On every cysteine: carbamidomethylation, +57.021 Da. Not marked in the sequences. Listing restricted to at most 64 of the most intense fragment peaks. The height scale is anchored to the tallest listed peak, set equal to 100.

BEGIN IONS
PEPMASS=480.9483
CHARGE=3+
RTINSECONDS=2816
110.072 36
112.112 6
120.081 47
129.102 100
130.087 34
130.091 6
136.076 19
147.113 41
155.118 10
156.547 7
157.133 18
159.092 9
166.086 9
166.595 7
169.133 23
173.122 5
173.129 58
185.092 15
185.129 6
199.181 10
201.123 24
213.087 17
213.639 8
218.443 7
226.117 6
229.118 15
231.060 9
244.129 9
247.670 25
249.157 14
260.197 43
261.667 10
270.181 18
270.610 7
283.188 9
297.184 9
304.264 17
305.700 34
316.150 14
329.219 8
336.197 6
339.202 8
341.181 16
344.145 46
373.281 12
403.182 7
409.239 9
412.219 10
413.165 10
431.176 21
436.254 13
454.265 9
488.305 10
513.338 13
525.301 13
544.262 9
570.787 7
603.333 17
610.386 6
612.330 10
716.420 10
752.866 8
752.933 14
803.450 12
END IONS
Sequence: PDKIALSLDDIIK (confidence 99%)
Mods: none
Calculated monoisotopic mass: 1439.8235 Da
Precursor error: -0.3 ppm
Matched intensity: 41%
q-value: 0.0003
From protein: RRM domain-containing protein (BOX15_Mlig001018g11, A0A267GLZ9)
Species: Macrostomum lignano
Measured neutral mass: 1439.823 Da
Ions assigned: {"y1-H2O": 129.102, "internal LDD": 344.145, "y2": 260.197, "y1": 147.113, "y1-NH3": 130.087, "internal SLDD": 431.176, "b2": 213.087, "y5": 603.333, "b3": 341.181, "a2": 185.092, "internal SLD": 316.150, "b4-H2O": 436.254, "b5": 525.301, "y7": 803.450, "y3": 373.281, "y4": 488.305, "y6": 716.420, "b4": 454.265}

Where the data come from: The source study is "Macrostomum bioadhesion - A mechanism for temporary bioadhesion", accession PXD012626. The sample was prepared from Macrostomum lignano. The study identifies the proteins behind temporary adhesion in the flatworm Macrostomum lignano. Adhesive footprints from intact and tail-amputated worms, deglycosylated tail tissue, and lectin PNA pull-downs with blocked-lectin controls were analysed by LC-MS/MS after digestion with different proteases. Sample details: strain: DV1. Proteolytic enzyme: trypsin. Acquisition details: instrument Q Exactive, fragmentation HCD.